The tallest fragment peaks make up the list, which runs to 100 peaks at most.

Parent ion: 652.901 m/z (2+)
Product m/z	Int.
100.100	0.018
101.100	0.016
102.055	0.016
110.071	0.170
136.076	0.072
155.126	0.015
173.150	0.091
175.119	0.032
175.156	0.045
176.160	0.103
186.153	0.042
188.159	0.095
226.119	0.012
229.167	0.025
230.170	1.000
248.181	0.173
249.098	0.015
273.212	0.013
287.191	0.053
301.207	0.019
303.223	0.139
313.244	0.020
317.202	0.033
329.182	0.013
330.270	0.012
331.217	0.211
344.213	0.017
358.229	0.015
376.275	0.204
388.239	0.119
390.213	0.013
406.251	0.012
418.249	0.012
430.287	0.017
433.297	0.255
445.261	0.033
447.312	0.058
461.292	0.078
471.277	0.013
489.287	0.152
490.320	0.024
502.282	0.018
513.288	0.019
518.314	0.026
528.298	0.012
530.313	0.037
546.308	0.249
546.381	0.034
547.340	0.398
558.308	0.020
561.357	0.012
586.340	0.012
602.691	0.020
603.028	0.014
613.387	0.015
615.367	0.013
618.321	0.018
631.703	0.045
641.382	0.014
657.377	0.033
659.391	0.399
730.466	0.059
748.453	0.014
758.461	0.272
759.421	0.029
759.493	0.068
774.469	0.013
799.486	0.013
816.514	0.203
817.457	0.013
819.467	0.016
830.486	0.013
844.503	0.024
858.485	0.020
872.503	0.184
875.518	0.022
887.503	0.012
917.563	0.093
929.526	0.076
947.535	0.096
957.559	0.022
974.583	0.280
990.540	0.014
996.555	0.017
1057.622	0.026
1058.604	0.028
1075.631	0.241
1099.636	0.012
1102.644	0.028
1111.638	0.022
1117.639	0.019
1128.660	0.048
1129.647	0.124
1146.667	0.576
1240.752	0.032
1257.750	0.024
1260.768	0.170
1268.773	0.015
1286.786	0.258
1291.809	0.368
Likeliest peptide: (tmt)-TGTGIVNGK(tmt), 99%
Elemental formula: C51[13C]8H103N13[15N]2O17
Calculated monoisotopic mass: 1303.7865 Da
Bonds covered: 8 of 8
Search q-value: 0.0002
Observed mass: 1303.787 Da
Stretches of unproven order: none
Matched peaks: 230.170 tag ion, 303.223 a1, 329.182 GTGI internal, 331.217 b1, 376.275 y1, 388.239 b2, 433.297 y2, 461.292 a3, 471.277 b3-18, 489.287 b3, 518.314 a4, 528.298 b4-18, 530.313 y3-17, 546.308 b4, 547.340 y3, 641.382 b5-18, 659.391 b5, 730.466 a6, 758.461 b6, 759.493 y5, 799.486 y6-17, 816.514 y6, 844.503 a7, 872.503 b7, 917.563 y7, 929.526 b8, 957.559 y8-17, 974.583 y8

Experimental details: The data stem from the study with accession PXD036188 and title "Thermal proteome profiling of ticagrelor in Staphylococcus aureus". Organism(s): Staphylococcus aureus. Sample conditions: tmt mix: ticagrelor doses and temperatures (2D thermal proteome profiling). Proteolysis: trypsin. What were the spectra measured on? Q Exactive.